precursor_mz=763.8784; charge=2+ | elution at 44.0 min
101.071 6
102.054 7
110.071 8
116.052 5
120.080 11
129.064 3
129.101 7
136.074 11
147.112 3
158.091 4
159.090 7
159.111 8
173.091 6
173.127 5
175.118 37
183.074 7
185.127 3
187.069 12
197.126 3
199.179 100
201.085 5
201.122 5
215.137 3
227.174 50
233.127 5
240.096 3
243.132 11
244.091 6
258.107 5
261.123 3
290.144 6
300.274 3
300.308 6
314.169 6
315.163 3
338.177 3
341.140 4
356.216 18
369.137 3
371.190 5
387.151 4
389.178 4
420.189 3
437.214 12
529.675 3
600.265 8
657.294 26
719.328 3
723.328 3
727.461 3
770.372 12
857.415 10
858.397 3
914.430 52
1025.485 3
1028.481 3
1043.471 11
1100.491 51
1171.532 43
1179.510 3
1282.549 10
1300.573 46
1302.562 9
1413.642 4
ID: LIEAGEGSLGYFDR
Confidence: very high
PTMs: none; Elemental formula: C68H103N17O23; Calculated mass: 1525.7413 Da; Precursor error: +0.6 ppm; Explained intensity: 84%; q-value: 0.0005; Measured neutral mass: 1525.742 Da
Marked peaks:
175.118  y1
290.144  y2
437.214  y3
657.294  y5
770.372  y6
857.415  y7
914.430  y8
1043.471  y9
1100.491  y10
1171.532  y11
1300.573  y12
1413.642  y13
227.174  b2
356.216  b3
158.091  y1-NH3
420.189  y3-NH3
1282.549  y12-H2O
199.179  a2
101.071  internal-AG-CO
129.064  internal-AG
173.091  internal-EA-CO
173.127  internal-SL-CO
183.074  internal-EA-H2O
187.069  internal-GE
201.085  internal-EA
201.122  internal-SL
215.137  internal-IE-CO
240.096  internal-EAG-H2O
243.132  internal-IE
244.091  internal-GEG
258.107  internal-EAG
314.169  internal-IEA
315.163  internal-GSLG
371.190  internal-IEAG
387.151  internal-EAGE
102.054  immonium E
120.080  immonium F
136.074  immonium Y

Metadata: Digestion of the proteins employed trypsin. The instrument used was Q Exactive HF-X.